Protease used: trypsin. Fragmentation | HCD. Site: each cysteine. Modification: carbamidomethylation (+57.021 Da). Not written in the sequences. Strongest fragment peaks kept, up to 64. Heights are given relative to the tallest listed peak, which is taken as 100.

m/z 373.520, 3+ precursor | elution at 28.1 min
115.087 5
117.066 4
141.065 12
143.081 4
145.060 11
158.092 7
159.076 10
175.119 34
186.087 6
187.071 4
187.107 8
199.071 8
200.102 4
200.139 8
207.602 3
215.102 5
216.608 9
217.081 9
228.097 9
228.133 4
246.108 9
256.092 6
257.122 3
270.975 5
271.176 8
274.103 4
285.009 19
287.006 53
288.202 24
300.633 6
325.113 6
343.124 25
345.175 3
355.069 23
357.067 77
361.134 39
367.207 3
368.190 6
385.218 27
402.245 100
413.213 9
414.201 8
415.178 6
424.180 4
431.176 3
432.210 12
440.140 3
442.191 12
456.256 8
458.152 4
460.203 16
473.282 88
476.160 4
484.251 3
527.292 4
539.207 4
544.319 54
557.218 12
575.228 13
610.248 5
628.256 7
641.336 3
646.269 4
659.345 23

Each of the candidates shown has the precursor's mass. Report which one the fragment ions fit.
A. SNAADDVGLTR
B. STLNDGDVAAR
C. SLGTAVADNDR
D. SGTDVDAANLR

The answer is D. Matched b and y ions: 1 for A, 1 for B, 1 for C and 12 for D.

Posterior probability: 99%
Fragment ions: [(402.245, "y3+"), (473.282, "y4+"), (544.319, "y5+"), (361.134, "b4+"), (175.119, "y1+"), (385.218, "y3-NH3+"), (343.124, "b4-H2O+"), (288.202, "y2+"), (659.345, "y6+"), (460.203, "b5+"), (575.228, "b6+"), (141.065, "internal-GT-H2O"), (432.210, "a5+"), (442.191, "b5-H2O+"), (557.218, "b6-H2O+"), (145.060, "b2+"), (159.076, "internal-GT"), (246.108, "b3+"), (228.097, "b3-H2O+"), (217.081, "internal-TD"), (200.139, "internal-NL-CO"), (456.256, "y4-NH3+"), (199.071, "internal-TD-H2O"), (187.107, "internal-DV-CO"), (271.176, "y2-NH3+"), (628.256, "b7-H2O+"), (158.092, "y1-NH3+"), (256.092, "internal-GTD-H2O"), (186.087, "internal-AN"), (115.087, "internal-AA-CO"), (215.102, "internal-DV"), (646.269, "b7+"), (187.071, "internal-DA"), (228.133, "internal-NL"), (143.081, "internal-AA"), (527.292, "y5-NH3+"), (117.066, "a2+"), (274.103, "internal-GTD"), (431.176, "internal-TDVD"), (641.336, "y6-H2O+"), (257.122, "internal-AAN")]